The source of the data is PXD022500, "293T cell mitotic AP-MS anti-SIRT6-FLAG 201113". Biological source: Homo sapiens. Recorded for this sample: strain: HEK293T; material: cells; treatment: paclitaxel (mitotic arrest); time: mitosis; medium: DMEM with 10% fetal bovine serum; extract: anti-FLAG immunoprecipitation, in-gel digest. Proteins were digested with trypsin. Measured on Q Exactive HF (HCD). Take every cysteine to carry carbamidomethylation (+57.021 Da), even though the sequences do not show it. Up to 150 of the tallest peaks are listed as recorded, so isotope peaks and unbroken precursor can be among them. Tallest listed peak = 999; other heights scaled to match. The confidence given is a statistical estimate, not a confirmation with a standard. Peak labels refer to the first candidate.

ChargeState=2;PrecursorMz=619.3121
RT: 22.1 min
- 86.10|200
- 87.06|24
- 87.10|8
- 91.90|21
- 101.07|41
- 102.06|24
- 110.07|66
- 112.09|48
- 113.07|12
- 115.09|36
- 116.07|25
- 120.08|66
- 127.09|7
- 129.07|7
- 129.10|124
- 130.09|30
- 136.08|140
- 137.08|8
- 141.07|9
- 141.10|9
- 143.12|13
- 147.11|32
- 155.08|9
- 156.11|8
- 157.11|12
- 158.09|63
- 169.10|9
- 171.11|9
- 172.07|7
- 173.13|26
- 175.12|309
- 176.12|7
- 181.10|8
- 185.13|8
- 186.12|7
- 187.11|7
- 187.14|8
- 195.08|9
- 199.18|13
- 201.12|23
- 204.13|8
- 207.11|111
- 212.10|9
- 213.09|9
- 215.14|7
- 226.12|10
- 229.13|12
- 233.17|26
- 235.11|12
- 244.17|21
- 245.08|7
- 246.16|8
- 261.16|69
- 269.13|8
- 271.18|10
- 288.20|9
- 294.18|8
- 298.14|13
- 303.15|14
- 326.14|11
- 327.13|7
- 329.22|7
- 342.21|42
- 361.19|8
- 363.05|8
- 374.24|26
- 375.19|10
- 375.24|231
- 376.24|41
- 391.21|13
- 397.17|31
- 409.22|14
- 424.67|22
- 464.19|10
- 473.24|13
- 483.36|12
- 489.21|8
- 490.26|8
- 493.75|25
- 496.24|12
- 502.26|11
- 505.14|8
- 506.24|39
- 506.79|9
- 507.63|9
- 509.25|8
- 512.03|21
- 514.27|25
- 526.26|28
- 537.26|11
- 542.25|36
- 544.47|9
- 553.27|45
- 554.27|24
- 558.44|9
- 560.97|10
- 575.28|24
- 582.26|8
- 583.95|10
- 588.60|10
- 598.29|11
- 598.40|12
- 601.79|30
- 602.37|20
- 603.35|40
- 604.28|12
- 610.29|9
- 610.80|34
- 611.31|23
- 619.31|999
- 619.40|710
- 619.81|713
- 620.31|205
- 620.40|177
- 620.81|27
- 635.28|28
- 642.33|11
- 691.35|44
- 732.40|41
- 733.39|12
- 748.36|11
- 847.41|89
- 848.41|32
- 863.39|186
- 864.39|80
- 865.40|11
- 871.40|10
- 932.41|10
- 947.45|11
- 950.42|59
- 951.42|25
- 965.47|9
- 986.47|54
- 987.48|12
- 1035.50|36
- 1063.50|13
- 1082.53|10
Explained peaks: 175.12 is y1; 288.20 is y2; 375.24 is y3; 490.26 is y4; 603.35 is y5; 732.40 is y6; 847.41 is y7; 502.26 is y8++; 235.11 is b2; 391.21 is b3; 506.24 is b4; 635.28 is b5; 748.36 is b6; 863.39 is b7; 950.42 is b8; 1063.50 is b9; 157.11 is y1-H2O; 158.09 is y1-NH3; 271.18 is y2-NH3; 473.24 is y4-NH3; 986.47 is y8-NH3; 493.75 is y8-NH3++; 575.28 is y9-NH3++; 489.21 is b4-NH3; 932.41 is b8-H2O; 207.11 is a2; 610.80 is p-NH3++; 619.31 is p++; 173.13 is int. SL-CO; 201.12 is int. SL; 245.08 is int. DE; 86.10 is imm(L/I); 102.06 is imm(E); 112.09 is imm(R-NH3); 136.08 is imm(Y); 87.10 is imm(L/I) isotope; 137.08 is imm(Y) isotope; 176.12 is y1 isotope; 376.24 is y3 isotope; 619.81 is p++ isotope; 620.31 is p++ 2nd isotope; 620.81 is p++ 3rd isotope; 848.41 is y7 isotope; 864.39 is b7 isotope; 951.42 is b8 isotope; 987.48 is y8-NH3 isotope
Peptide matches:
* AYRDELDSLR (prob. 99%)
Error: -0.2 ppm | Explained intensity: 62% | Bond coverage: 8 of 9 | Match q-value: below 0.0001 | Protein match: Protein Daple (CCDC88C, Q9P219) | Taxon: Homo sapiens | Order not shown by the fragments: A1-Y2